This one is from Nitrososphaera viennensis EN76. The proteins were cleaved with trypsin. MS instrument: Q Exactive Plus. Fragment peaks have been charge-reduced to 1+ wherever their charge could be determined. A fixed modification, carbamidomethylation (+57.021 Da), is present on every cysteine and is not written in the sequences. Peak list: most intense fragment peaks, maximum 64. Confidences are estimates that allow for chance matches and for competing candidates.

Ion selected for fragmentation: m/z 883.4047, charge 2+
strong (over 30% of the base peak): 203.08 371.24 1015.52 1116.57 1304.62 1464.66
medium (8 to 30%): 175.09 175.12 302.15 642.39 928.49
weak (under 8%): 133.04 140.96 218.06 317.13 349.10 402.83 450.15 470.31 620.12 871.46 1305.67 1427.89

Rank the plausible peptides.
1. MAVCGMTSGNDATVPVR (0.99)

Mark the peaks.
y3 371.24; y11 1116.57; y13 1304.62; y10 1015.52; b2 203.08; y14 1464.66; y9 928.49; a2 175.09; y6 642.39; y1 175.12; b3 302.15; int(CGM) 349.10; imm C(cam) 133.04; y8 871.46; int(VCG) 317.13; int(CG) 218.06; y4 470.31

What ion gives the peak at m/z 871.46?
Assignment for m/z 871.46: y8, i.e. the last 8 residues (NDATVPVR), charge 1+.

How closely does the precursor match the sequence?
From the calculated m/z, 883.4051, an error of -0.5 ppm follows.

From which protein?
Putative alcohol dehydrogenase protein (adh3, A0A060HJ48), residues 267 to 283.

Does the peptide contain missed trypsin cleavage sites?
No.